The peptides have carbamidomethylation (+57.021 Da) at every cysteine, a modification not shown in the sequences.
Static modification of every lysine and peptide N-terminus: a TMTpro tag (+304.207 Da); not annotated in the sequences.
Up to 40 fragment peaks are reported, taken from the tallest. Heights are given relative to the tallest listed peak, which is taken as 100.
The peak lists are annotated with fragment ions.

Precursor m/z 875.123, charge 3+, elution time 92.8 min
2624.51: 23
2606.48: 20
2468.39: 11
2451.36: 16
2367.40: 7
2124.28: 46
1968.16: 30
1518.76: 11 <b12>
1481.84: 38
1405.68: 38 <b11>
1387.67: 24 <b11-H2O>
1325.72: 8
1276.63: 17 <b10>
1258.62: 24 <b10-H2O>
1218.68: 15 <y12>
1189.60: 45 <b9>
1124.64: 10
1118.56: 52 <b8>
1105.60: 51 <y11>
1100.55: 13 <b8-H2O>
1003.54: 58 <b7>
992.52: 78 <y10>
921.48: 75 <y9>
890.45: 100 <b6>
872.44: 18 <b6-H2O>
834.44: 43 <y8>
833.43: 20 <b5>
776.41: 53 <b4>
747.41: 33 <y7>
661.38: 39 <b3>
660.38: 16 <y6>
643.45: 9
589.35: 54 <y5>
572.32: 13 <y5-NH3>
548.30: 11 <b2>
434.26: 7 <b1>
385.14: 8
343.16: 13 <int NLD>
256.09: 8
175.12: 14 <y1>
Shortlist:
- ENLDGGLDASEILASSSAPGFIR	high, 99%
PTMs: only the fixed ones | Monoisotopic mass: 2622.3462 Da | Protein match: Tyrosine-protein kinase (Abl2, F1M0N1) | Taxon: Rattus norvegicus | Residues whose order the peaks leave open: P19-I22

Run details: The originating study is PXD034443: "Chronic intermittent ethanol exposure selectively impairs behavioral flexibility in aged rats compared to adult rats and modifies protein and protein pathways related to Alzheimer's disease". Organism: Rattus norvegicus. Sample details: material: hippocampus; time: young adult (8 weeks old at start); tmt mix: ethanol gavage and water gavage rats; fraction: 20. Proteins were digested with trypsin. Tandem mass spectra were obtained on Q Exactive HF.